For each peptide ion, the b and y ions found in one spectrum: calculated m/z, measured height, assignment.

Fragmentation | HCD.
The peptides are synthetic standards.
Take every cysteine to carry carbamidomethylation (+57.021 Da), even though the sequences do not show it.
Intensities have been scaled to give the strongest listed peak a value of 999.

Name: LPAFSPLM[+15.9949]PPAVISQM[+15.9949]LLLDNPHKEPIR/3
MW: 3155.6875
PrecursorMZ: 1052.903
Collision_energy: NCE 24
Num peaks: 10
429.250 222 b4
495.778 111 y8 2+
516.282 444 b5
873.454 333 b8
990.548 111 y8
1142.628 999 y20 2+
1216.145 111 y21 2+
1321.214 777 y23 2+
1322.205 444 b24 2+
1364.730 333 y24 2+

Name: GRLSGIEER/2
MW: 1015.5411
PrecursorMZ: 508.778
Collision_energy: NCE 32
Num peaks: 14
175.119 739 y1
214.130 190 b2
304.162 999 y2
402.217 30 y7 2+
433.204 60 y3
471.267 120 b5
480.267 50 y8 2+
546.288 60 y4
584.352 320 b6
603.310 260 y5
690.342 629 y6
713.394 929 b7
803.426 589 y7
842.437 390 b8

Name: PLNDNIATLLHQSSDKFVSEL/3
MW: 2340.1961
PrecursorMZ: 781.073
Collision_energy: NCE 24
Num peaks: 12
211.144 599 b2
348.177 200 y3
440.214 200 b4
601.830 200 b11 2+
638.812 200 y11 2+
665.859 400 b12 2+
752.891 200 b14 2+
837.938 400 y15 2+
997.521 400 b18 2+
1011.499 200 y9
1066.037 999 y19 2+
1122.579 400 y20 2+

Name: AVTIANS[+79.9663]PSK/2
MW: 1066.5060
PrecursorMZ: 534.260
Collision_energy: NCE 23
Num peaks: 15
147.113 20 y1
171.113 370 b2
272.160 210 b3
331.198 50 y3
385.245 50 b4
398.684 10 y7 2+
449.208 519 y8 2+
456.282 30 b5
498.196 40 y4
498.742 50 y9 2+
570.325 30 b6
612.239 130 y5
683.276 649 y6
796.360 300 y7
897.408 999 y8

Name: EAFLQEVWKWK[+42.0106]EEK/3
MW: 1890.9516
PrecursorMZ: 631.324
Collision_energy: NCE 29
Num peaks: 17
147.113 230 y1
201.087 360 b2
276.155 310 y2
348.155 70 b3
405.198 50 y3
445.243 70 y6 2+
538.282 320 y7 2+
575.304 240 y4
587.816 210 y8 2+
652.338 659 y9 2+
716.367 989 y10 2+
761.383 500 y5
772.909 999 y11 2+
846.443 559 y12 2+
889.478 270 y6
1075.557 280 y7
1174.625 110 y8

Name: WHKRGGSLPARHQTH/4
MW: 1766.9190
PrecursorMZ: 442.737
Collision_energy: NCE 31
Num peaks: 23
156.077 999 y1
257.124 130 y2
261.625 10 y4 2+
324.146 200 b2
385.183 20 y3
416.235 40 b11 3+
423.720 150 y7 2+
439.569 70 y12 3+
461.754 60 b8 2+
461.922 60 b12 3+
480.262 50 y8 2+
482.268 589 y13 3+
504.608 80 b13 3+
527.954 939 y14 3+
538.290 70 b14 3+
580.800 20 y11 2+
623.849 40 b11 2+
692.379 80 b12 2+
722.898 30 y13 2+
749.380 10 y6
756.408 20 b13 2+
846.433 40 y7
922.501 10 b8

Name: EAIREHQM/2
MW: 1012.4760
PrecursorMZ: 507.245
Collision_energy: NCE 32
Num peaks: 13
150.058 60 y1
201.087 90 b2
278.117 110 y2
368.690 220 b6 2+
407.205 40 y6 2+
432.720 350 b7 2+
442.724 90 y7 2+
470.272 80 b4
599.315 180 b5
700.320 100 y5
736.374 999 b6
813.404 110 y6
864.432 50 b7

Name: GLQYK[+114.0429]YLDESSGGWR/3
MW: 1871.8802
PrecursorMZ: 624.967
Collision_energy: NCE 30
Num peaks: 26
171.113 340 b2
175.119 130 y1
281.640 60 y5 2+
299.171 350 b3
325.156 30 y6 2+
361.198 60 y2
418.220 150 y3
462.235 80 b4
475.241 639 y4
503.733 10 y9 2+
548.277 20 b8 2+
562.273 759 y5
612.798 10 b9 2+
649.305 999 y6
704.373 120 b5
706.334 230 y11 2+
778.348 490 y7
787.865 230 y12 2+
867.436 120 b6
893.375 799 y8
908.437 60 y14 2+
980.520 40 b7
1006.459 320 y9
1095.547 30 b8
1169.522 340 y10
1411.660 20 y11

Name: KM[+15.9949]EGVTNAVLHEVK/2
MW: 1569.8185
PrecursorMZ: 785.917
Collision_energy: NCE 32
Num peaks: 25
147.113 238 y1
246.181 301 y2
276.138 206 b2
375.224 270 y3
405.180 206 b3
424.203 79 b8 2+
512.283 523 y4
561.270 159 b5
598.808 317 b11 2+
625.367 380 y5
663.330 999 b12 2+
712.864 333 b13 2+
721.869 301 y13 2+
724.435 143 y6
795.472 127 y7
847.398 127 b8
909.515 143 y8
946.466 238 b9
1010.563 523 y9
1059.550 380 b10
1109.631 111 y10
1166.653 301 y11
1196.609 95 b11
1295.695 507 y12
1442.731 79 y13

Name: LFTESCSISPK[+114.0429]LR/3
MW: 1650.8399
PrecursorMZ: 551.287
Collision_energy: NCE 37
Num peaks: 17
175.119 140 y1
261.160 140 b2
288.203 80 y2
314.200 210 y4 2+
357.716 50 y5 2+
362.207 30 b3
491.250 30 b4
530.341 100 y3
537.790 10 y8 2+
578.282 20 b5
627.394 899 y4
714.426 999 y5
827.510 210 y6
914.542 300 y7
1074.572 90 y8
1161.604 170 y9
1290.647 20 y10

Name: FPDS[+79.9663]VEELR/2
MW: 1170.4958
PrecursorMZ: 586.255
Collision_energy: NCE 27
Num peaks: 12
175.119 90 y1
245.128 60 b2
288.203 200 y2
360.155 60 b3
417.246 60 y3
512.721 999 y8 2+
546.288 170 y4
645.357 60 y5
812.355 50 y6
884.307 40 b7
927.382 110 y7
1024.435 60 y8

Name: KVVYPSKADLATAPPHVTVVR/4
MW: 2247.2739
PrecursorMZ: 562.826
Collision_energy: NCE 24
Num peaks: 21
175.119 166 y1
228.171 166 b2
327.239 166 b3
452.772 999 y8 2+
474.303 333 y4
488.290 166 y9 2+
490.302 166 b4
494.777 333 b9 2+
538.814 500 y10 2+
559.310 999 b16 3+
573.372 333 y5
574.333 666 y11 2+
587.000 999 y17 3+
592.333 166 b17 3+
630.875 166 y12 2+
641.355 500 y18 3+
672.880 166 b13 2+
674.387 999 b6
707.400 666 y20 3+
807.484 166 y7
904.536 166 y8

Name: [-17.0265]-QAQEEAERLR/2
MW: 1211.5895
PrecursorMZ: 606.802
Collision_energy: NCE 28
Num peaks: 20
175.119 999 y1
183.076 110 b2
288.203 320 y2
311.135 969 b3
322.696 829 y5 2+
387.217 919 y6 2+
440.178 420 b4
444.304 440 y3
451.738 130 y7 2+
463.204 40 b8 2+
515.767 140 y8 2+
569.220 250 b5
573.347 40 y4
640.257 130 b6
644.384 100 y5
769.300 30 b7
773.426 40 y6
902.469 30 y7
925.401 160 b8
1038.485 240 b9